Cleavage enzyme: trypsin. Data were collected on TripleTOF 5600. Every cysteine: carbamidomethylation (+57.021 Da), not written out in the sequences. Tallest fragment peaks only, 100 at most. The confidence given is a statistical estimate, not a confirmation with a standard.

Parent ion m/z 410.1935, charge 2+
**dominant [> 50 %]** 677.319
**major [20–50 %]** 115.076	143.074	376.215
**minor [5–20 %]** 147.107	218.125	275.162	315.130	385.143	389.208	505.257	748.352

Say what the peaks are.
ion	m/z
y4	376.215
y5	505.257
y7	677.319
y8	748.352
b4	315.130

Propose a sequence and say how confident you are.
AAGDETGAK
Probability correct: 99%
Next best: n/a

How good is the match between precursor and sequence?
The mass error is -5.6 ppm, as the calculated m/z is 410.1958.

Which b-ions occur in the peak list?
b4.